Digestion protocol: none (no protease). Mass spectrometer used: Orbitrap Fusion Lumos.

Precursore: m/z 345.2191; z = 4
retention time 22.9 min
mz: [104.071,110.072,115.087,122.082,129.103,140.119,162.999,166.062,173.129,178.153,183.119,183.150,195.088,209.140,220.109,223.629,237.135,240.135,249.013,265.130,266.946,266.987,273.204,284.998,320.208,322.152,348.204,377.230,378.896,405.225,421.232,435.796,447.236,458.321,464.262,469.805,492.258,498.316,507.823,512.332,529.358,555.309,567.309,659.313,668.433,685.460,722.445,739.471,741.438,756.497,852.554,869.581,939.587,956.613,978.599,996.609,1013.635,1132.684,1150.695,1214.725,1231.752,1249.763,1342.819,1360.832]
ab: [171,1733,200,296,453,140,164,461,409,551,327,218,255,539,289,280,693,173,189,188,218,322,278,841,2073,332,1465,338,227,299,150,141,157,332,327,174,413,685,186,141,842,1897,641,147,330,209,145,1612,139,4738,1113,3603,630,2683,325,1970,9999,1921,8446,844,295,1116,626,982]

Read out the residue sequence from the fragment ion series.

Precursor (4+) at m/z 345.2191: neutral mass 1376.847 Da.

Starting from water plus a proton (19.018), the y series reads from the C-terminus:
y? 273.204: +254.186 = a stretch of undetermined residues
y? 458.321: +185.117 = a gap, perhaps G + K
y? 529.358: +71.037 = A
y? 685.460: +156.102 = R
y? 756.497: +71.037 = A
y? 869.581: +113.084 = L/I
y? 956.613: +87.032 = S
y? 1013.635: +57.022 = G
y? 1150.695: +137.060 = H
y? 1249.763: +99.068 = V
Subtract the last y ion from the whole peptide (MH+): 128.09 = K

Reading, N- to C-terminus: KVHGSLARA(185.117 Da)(254.186 Da) (unresolved stretches are given as masses). L = Leu or Ile.

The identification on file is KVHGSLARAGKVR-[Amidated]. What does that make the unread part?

GK accounts for the 185.117 gap (calc. 185.116).
VR-[Amidated] accounts for the 254.186 gap (calc. 254.186).
Calculated mass 1376.848 Da; observed 1376.847 Da.

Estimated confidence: very high
Assigned peaks: y10 (1013.635), y11 (1150.695), y7 (756.497), y8 (869.581), y9 (956.613), y10-NH3 (996.609), y11-H2O (1132.684), imm(H) (110.072), y7-NH3 (739.471), b3-NH3 (348.204), y12 (1249.763), y8-NH3 (852.554), y5 (529.358), int(VH) (237.135), y10-H2O(2+) (498.316), y9-NH3 (939.587), int(VH-CO) (209.140), b5-NH3 (492.258), y4 (458.321), y6-NH3 (668.433), b3(2+) (183.119), b4-NH3 (405.225), y12-H2O (1231.752), y2 (273.204), int(HG) (195.088), y6 (685.460), y9-H2O(2+) (469.805), y5-NH3 (512.332)